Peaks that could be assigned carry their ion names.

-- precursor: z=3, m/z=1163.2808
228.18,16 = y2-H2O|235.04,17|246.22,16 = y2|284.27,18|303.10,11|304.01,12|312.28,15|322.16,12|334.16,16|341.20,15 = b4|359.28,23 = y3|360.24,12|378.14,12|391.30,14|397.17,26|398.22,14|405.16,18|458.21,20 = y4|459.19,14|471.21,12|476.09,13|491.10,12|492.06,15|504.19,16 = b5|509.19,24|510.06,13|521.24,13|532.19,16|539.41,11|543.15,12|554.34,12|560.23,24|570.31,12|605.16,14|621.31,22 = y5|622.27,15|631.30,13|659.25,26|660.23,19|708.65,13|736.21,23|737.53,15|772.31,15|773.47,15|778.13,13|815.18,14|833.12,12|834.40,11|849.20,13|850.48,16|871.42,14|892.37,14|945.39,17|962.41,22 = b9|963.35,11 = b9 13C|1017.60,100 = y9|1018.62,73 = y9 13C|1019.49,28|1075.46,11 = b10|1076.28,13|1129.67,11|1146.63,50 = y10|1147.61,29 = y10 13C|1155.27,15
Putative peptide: LAVGYTLDELKNPLTGSTYASFEPALDYVIVK
ID confidence: very high
PTMs: none; Formula: C162H251N35O50; Mass error: +0.9 ppm; Explained intensity: 36%; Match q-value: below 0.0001; Precursor neutral mass: 3486.821 Da

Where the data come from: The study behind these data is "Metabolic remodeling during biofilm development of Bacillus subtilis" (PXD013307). Sample source (organism): Bacillus subtilis subsp. subtilis NCIB 3610 = ATCC 6051 = DSM 10. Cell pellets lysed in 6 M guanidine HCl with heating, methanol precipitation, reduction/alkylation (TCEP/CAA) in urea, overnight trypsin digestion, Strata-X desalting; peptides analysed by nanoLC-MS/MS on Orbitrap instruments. Conditions of this sample: strain: NCIB 3610; material: pellicle biofilm cells; time: 28 h. For digestion, trypsin was used. The fragmentation method was HCD. Expect fragment mass errors of up to 0.5 m/z.